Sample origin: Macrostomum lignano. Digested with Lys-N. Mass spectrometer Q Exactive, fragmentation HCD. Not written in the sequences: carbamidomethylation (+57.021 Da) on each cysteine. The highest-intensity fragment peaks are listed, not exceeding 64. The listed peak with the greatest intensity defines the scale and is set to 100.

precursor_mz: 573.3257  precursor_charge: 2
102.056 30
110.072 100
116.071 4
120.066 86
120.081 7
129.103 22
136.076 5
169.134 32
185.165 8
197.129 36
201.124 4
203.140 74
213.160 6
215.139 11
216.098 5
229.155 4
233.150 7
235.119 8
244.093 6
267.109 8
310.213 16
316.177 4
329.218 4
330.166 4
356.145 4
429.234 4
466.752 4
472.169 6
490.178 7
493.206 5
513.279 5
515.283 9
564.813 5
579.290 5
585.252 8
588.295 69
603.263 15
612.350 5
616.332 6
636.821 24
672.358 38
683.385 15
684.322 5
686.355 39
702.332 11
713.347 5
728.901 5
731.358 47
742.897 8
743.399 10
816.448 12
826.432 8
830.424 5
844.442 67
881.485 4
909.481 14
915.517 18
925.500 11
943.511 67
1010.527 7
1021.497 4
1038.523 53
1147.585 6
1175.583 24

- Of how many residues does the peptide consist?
  Residue count: 11.

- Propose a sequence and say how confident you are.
  KLSGETDLVIA
Confidence: almost certain

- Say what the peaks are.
  203.140 = y(2)+ | 844.442 = b(8)+ | 943.511 = b(9)+ | 731.358 = b(7)+ | 102.056 = imm E | 915.517 = a(9)+ | 816.448 = a(8)+ | 925.500 = b(9)-H2O+ | 515.283 = b(5)+ | 826.432 = b(8)-H2O+ | 616.332 = b(6)+ | 713.347 = b(7)-H2O+ | 564.813 = p-NH3++ | 330.166 = internal TDL | 429.234 = internal TDLV | 329.218 = b(3)+

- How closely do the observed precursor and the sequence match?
  The m/z calculates to 573.3243, so the error is +2.5 ppm.

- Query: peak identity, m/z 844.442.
  The peak at m/z 844.442 comes from b(8)+, that is, the first 8 residues (KLSGETDL), charge 1+.

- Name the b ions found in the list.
  b3, b5, b6, b7, b8 and b9.

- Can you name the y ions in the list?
  y2.